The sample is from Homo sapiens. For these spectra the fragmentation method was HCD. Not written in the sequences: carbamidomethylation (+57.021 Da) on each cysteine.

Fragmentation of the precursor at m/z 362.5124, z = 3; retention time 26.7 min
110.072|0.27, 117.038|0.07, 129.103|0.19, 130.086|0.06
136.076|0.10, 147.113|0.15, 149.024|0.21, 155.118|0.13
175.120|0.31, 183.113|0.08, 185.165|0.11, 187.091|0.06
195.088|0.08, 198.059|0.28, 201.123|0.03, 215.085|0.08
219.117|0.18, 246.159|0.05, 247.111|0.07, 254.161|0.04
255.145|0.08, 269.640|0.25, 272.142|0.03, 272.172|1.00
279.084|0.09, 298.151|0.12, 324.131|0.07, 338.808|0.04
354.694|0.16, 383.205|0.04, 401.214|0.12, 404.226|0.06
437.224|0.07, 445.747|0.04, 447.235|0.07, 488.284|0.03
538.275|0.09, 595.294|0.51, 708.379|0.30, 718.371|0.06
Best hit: M(ox)MVLGHEPR
Confidence in the match: about even, 60%
Lower-ranked matches: MM(ox)VLGHEPR [less likely, 35%]
Species: Homo sapiens
Observed mass: 1084.515 Da
Fragment assignments (top candidate):
110.072|0.27 (imm H), 117.038|0.07 (unknown), 129.103|0.19 (unknown), 130.086|0.06 (unknown)
136.076|0.10 (unknown), 147.113|0.15 (unknown), 149.024|0.21 (unknown), 155.118|0.13 (unknown)
175.120|0.31 (y1), 183.113|0.08 (unknown), 185.165|0.11 (unknown), 187.091|0.06 (unknown)
195.088|0.08 (internal-GH), 198.059|0.28 (unknown), 201.123|0.03 (unknown), 215.085|0.08 (b2-CH4SO)
219.117|0.18 (unknown), 246.159|0.05 (unknown), 247.111|0.07 (unknown), 254.161|0.04 (y2-H2O)
255.145|0.08 (y2-NH3), 269.640|0.25 (y4(2+)), 272.142|0.03 (unknown), 272.172|1.00 (y2)
279.084|0.09 (b2), 298.151|0.12 (y5(2+)), 324.131|0.07 (internal-GHE), 338.808|0.04 (unknown)
354.694|0.16 (y6(2+)), 383.205|0.04 (y3-H2O), 401.214|0.12 (y3), 404.226|0.06 (y7(2+))
437.224|0.07 (unknown), 445.747|0.04 (unknown), 447.235|0.07 (unknown), 488.284|0.03 (unknown)
538.275|0.09 (y4), 595.294|0.51 (y5), 708.379|0.30 (y6), 718.371|0.06 (unknown)